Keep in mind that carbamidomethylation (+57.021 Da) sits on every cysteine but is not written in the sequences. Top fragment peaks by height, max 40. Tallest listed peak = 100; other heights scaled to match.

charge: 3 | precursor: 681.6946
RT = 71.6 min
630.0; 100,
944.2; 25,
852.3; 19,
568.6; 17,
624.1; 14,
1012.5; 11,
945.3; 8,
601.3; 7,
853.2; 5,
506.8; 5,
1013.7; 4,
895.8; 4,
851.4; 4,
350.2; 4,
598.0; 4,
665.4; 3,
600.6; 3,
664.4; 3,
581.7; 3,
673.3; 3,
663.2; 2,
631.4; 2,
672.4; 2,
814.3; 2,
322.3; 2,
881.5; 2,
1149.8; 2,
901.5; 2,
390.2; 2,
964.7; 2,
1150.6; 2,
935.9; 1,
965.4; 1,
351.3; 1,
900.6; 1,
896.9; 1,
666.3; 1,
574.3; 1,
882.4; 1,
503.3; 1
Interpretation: GVPSPVKRPEDTDMVIFR (0.90)
Precursor mass error: +0.0 ppm | Explained intensity: 61% | Backbone bonds with an ion: 5 of 17 | Protein's organism: Thermaerobacillus caldiproteolyticus | Measured neutral mass: 2042.062 Da
Assignments:
m/z 322.3: y2+
m/z 568.6: y14+++
m/z 581.7: b11++
m/z 630.0: y16+++
m/z 852.3: y14++
m/z 895.8: y15++
m/z 944.2: y16++

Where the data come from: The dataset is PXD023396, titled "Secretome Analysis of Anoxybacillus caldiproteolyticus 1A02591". Sample source (organism): Thermaerobacillus caldiproteolyticus. Recorded for this sample: strain: 1A02591; material: culture supernatant (secretome); medium: casein medium (0.3% casein, 0.2% yeast extract, artificial seawater, pH 7.5); time: 12 h growth at 55°C; extract: TCA/acetone precipitated proteins, trypsin digest; genome: JAEILW000000000. Proteolytic enzyme: trypsin. Spectra were recorded on LTQ Orbitrap Elite using CID fragmentation. The fragment scans are low resolution (about ±0.5 m/z).